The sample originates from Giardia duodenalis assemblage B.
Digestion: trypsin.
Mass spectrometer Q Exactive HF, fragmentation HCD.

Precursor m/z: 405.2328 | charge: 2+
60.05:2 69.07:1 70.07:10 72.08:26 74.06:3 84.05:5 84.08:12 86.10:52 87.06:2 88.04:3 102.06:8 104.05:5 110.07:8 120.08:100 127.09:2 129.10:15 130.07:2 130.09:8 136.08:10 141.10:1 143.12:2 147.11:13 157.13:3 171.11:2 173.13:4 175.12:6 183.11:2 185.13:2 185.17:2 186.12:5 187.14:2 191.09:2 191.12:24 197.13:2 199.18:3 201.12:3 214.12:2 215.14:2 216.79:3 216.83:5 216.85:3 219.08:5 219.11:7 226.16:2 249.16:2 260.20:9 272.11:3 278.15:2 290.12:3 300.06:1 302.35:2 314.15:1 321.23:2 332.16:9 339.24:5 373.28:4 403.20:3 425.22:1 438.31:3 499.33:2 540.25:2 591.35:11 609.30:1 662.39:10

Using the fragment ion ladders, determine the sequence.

The neutral mass of the precursor (m/z 405.2328, 2+) is 808.451 Da.

Stepping through the y ions from the C-terminus, beginning from water plus a proton (19.018):
y1 147.11: +128.09 = K
y2 260.20: +113.09 = L/I
y3 373.28: +113.08 = L/I
y5 591.35: +218.07 = maybe A + M(+15.99), or M + S; order not shown
y6 662.39: +71.04 = A
Final y -> MH+: 147.07 = F

From these steps alone: FA(218.07 Da)LLK. L = Leu or Ile.

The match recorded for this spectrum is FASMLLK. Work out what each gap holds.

218.07: SM, 218.073 by calculation
Total: 808.452 Da calculated, 808.451 Da from the precursor.

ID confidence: very high
Fragment assignments:
- imm S, 60.05
- imm K-NH3, 84.08
- imm L/I, 86.10
- imm M, 104.05
- imm F, 120.08
- y1-H2O, 129.10
- y1-NH3, 130.09
- y1, 147.11
- internal SM-CO, 191.09
- a2, 191.12
- internal SM, 219.08
- b2, 219.11
- y2, 260.20
- internal ASM-H2O, 272.11
- a3, 278.15
- internal ASM, 290.12
- internal SML-H2O, 314.15
- internal SML, 332.16
- y3, 373.28
- internal ASML, 403.20
- y5, 591.35
- y6, 662.39